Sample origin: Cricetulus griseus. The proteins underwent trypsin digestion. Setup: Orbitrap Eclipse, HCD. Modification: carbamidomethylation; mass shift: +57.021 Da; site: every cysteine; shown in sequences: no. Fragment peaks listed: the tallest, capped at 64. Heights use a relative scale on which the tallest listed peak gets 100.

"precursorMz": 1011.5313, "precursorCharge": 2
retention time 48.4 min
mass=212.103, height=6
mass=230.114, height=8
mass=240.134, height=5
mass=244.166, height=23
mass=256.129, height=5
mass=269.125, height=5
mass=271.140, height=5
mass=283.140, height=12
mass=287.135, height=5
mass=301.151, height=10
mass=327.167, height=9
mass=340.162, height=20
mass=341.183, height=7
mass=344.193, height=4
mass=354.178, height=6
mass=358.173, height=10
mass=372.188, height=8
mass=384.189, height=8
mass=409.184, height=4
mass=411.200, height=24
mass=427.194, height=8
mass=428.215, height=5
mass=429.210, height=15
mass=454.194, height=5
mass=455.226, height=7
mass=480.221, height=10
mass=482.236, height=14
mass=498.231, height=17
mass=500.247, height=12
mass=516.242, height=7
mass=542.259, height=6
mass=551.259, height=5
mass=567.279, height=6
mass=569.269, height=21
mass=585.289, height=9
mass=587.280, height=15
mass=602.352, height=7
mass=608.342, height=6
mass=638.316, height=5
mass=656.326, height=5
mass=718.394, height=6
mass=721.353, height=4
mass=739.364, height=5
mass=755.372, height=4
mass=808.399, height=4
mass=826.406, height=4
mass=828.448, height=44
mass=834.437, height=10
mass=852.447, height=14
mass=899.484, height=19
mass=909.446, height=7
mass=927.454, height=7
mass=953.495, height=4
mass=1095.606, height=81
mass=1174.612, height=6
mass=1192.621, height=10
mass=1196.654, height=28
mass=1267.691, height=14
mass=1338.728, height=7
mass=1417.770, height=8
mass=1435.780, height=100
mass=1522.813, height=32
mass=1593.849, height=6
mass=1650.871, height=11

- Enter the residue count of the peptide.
  Peptide length = 23 residues.

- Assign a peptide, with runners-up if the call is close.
  1. AASAAGASPAATPVAPESGTIPK	near certain

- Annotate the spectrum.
  212.103 b(3)-H2O | 230.114 b(3) | 240.134 internal-PAA | 244.166 y(2) | 256.129 internal-ASP | 271.140 internal-AAGA | 283.140 b(4)-H2O | 287.135 internal-SAAG | 301.151 b(4) | 327.167 internal-ASPA | 341.183 internal-PAAT | 344.193 a(5) | 354.178 b(5)-H2O | 372.188 b(5) | 411.200 b(6)-H2O | 429.210 b(6) | 482.236 b(7)-H2O | 500.247 b(7) | 569.269 b(8)-H2O | 585.289 internal-PESGTI | 587.280 b(8) | 602.352 y(6) | 718.394 y(15)²⁺ | 755.372 b(10) | 808.399 b(11)-H2O | 826.406 b(11) | 828.448 y(8) | 852.447 y(19)-H2O²⁺ | 899.484 y(9) | 909.446 b(12)-H2O | 927.454 b(12) | 1095.606 y(11) | 1196.654 y(12) | 1267.691 y(13) | 1338.728 y(14) | 1417.770 y(15)-H2O | 1435.780 y(15) | 1522.813 y(16) | 1593.849 y(17) | 1650.871 y(18)

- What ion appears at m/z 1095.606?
  The ion y(11) gives the peak at m/z 1095.606; it corresponds to the last 11 residues (PVAPESGTIPK), charge 1+.

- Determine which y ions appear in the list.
  y2, y6, y8, y9, y11, y12, y13, y14, y15, y16, y17 and y18.

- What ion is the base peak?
  m/z: 1435.780 | Ion: y(15) | Description: the last 15 residues (PAATPVAPESGTIPK), charge 1+